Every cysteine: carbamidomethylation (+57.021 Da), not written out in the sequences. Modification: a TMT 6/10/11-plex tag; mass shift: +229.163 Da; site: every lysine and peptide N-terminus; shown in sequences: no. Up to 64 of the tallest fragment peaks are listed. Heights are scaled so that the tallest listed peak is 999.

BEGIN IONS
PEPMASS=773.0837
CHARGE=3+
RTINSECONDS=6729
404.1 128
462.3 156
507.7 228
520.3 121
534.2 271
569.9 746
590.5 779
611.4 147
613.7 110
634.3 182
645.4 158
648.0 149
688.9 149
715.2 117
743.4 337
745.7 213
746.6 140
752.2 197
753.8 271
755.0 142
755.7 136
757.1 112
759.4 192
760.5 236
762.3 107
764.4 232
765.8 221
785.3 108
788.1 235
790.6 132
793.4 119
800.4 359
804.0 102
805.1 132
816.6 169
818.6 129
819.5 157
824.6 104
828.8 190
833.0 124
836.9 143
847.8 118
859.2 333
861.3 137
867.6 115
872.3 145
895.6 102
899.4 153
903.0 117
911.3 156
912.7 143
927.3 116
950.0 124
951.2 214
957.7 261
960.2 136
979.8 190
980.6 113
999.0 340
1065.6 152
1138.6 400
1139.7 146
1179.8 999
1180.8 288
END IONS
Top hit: GSP(ox)GAQGPP(ox)GAPGPLGIAGITGAR (0.35)
Neutral mass: 2316.229 Da
Explained peaks:
404.1,y4
569.9,b11 2+
590.5,y13 2+
645.4,y7
743.4,b6
752.2,b15 2+
759.4,y17 2+
788.1,y18 2+
800.4,b7
836.9,b17 2+
957.7,b20 2+
999.0,b21-H2O 2+
1138.6,b11
1139.7,b11 M+1
1179.8,y13
1180.8,y13 M+1

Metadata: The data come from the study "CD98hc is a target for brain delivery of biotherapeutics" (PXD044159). Taxon: Homo sapiens. Digest: trypsin. Recorded with CID fragmentation (instrument: Orbitrap Fusion). Fragment masses are of low resolution, good to about 0.5 m/z.